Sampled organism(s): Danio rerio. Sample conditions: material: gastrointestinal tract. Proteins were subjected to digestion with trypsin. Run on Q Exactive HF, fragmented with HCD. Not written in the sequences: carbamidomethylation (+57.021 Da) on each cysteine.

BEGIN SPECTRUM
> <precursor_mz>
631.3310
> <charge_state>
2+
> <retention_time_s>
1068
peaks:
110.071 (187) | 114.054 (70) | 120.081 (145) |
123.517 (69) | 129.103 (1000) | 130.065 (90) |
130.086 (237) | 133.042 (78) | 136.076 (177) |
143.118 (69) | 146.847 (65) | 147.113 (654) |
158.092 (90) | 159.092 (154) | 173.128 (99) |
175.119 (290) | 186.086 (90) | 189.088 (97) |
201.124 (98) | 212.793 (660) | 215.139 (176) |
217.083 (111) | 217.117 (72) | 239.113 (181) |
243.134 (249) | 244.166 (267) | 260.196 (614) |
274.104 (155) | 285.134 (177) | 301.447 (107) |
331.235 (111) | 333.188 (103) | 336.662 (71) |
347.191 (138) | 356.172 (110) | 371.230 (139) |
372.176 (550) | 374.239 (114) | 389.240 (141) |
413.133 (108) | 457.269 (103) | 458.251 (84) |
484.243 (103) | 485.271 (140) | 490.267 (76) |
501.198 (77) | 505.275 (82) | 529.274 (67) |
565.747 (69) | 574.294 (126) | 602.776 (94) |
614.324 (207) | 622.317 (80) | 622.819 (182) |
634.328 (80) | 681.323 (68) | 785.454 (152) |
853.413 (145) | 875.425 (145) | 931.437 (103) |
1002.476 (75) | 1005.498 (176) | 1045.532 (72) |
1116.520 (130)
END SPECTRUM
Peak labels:
y1 +K: 147.113
y2 +L: 260.196
y3 +A: 331.235
y9: 1005.498
b5: 529.274
b8 +TWD: 931.437
b9 +A: 1002.476
y1-18: 129.103
y1-17: 130.086
y5-18: 614.324
y10-17: 1116.520
p-18^2: 622.317
p-17^2: 622.819
imm. W: 159.092
First choice: KQGTNTWDALK (very strong, 98%)
Chemical formula: C55H88N16O18
Calculated monoisotopic mass: 1260.6463 Da
Error: +0.9 ppm
Matched intensity: 35%
Backbone bonds with an ion: 5 of 10
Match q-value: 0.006
Measured neutral mass: 1260.647 Da
Stretches of unproven order: K1-Q2, G3-N5, T6-D8